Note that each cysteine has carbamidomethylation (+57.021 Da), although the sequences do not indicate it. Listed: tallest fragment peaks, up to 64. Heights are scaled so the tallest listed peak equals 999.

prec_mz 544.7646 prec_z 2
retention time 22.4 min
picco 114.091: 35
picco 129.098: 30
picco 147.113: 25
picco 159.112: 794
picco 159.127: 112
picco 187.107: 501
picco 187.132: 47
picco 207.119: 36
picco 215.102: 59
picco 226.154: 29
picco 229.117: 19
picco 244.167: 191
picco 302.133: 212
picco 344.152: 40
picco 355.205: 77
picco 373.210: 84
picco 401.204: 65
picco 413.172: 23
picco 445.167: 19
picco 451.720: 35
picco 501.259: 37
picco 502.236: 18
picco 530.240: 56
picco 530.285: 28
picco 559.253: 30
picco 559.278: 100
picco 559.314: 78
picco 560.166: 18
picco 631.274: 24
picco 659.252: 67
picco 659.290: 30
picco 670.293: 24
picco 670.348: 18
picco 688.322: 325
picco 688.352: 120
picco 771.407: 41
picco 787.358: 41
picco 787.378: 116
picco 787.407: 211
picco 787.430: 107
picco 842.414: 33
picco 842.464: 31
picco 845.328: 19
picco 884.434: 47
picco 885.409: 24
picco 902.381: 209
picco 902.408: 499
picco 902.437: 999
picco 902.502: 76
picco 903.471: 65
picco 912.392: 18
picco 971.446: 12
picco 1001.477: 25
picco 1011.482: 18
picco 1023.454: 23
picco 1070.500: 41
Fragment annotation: y1+ = 147.113, y2+ = 244.167, y3+ = 373.210, y4+ = 559.278, y5+ = 688.322, y6+ = 787.407, y7+ = 902.437, y7++ = 451.720, y8+ = 1001.477, y8++ = 501.259, b2+ = 187.107, b3+ = 302.133, b4+ = 401.204, b5+ = 530.240, y2-H2O+ = 226.154, y3-H2O+ = 355.205, y5-H2O+ = 670.293, y7-H2O+ = 884.434, y7-NH3+ = 885.409, a2+ = 159.112, int(VD) = 215.102, int(VE) = 229.117, int(DVE) = 344.152, int(EWE) = 445.167
What it could be:
  SVDVEWEPK (very high)
Formula: C49H73N11O17 | Precursor error: -3.6 ppm | Matched intensity: 66% | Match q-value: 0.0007 | Order taken from the database: none

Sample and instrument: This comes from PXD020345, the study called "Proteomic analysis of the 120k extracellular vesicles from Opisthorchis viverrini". In terms of species, the sample is from Opisthorchis viverrini. The study characterises the proteome of purified 120k extracellular vesicles secreted by adult Opisthorchis viverrini liver flukes. The vesicles were split by sequential extraction into surface peptides released by trypsin shaving, intravesicular cargo proteins and membrane proteins. Cargo and membrane proteins were each run on a gel and cut into five slices. Recorded for this sample: material: 120k extracellular vesicles from adult worm excretory/secretory products; medium: RPMI 1640 with 1% glucose; extract: intravesicular cargo proteins (sonication release); fraction: gel slice 2. Protease for the digest: trypsin. The data come from TripleTOF 6600.